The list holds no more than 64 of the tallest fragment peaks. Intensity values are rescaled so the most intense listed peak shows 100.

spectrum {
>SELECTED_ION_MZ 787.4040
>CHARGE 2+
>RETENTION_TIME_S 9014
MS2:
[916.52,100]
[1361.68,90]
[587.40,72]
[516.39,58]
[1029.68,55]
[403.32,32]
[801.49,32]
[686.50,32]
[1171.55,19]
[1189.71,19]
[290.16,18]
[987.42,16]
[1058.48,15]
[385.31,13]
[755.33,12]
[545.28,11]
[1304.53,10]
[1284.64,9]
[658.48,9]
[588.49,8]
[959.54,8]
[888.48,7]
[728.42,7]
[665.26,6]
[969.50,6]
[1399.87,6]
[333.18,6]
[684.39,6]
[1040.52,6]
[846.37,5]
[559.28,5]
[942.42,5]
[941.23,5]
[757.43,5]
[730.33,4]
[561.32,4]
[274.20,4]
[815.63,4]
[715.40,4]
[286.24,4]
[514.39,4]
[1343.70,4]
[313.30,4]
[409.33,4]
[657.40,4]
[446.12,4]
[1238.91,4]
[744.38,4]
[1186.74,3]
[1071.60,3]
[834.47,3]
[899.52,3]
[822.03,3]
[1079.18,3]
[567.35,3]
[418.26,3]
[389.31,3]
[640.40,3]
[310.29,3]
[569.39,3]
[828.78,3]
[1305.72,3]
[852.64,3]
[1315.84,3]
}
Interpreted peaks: 290.16 = y2 +DR, 403.32 = y3 +L, 516.39 = y4 +L, 587.40 = y5 +A, 686.50 = y6 +V, 801.49 = y7 +D, 916.52 = y8 +D, 1029.68 = y9 +I, 1189.71 = y10 +C(+57.02), 1304.53 = y11 +D, 1361.68 = y12 +G, 385.31 = b4, 545.28 = b5 +C(+57.02), 658.48 = b6 +I, 888.48 = b8 +DD, 987.42 = b9 +V, 1058.48 = b10 +A, 1171.55 = b11 +L, 1284.64 = b12 +L, 1399.87 = b13 +D, 569.39 = y5-H2O, 899.52 = y8-NH3, 1343.70 = y12-H2O, 640.40 = b6-H2O, 755.33 = b7-H2O, 969.50 = b9-H2O, 1040.52 = b10-H2O, 959.54 = a9, 588.49 = y5 M+1, 1305.72 = y11 M+1
Putative IDs:
1. VIGDC(+57.02)IDDVALLDR 0.99
Mods: carbamidomethylation on C5; Molecular formula: C66H112N18O24S; Explained intensity: 83%; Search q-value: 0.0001; Measured neutral mass: 1572.793 Da; Stretches of unproven order: V1-I2

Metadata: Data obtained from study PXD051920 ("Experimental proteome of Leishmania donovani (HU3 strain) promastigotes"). The sample was prepared from Leishmania donovani. Deep proteome profiling of Leishmania donovani HU3 promastigotes used for proteogenomic re-annotation of the genome, including new protein-coding genes, N-terminal extensions and post-translational modifications. A single cultured sample was digested by different procedures (S-Trap or in-gel, trypsin or chymotrypsin) and analysed by LC-MS/MS; there are no experimental groups. Conditions of this sample: strain: HU3; material: promastigote cells; time: mid-logarithmic growth phase; medium: RPMI with 10% fetal bovine serum and hemin. The proteins had been digested by trypsin. Measured on LTQ Orbitrap Velos. Fragment masses are of low resolution, good to about 0.5 m/z.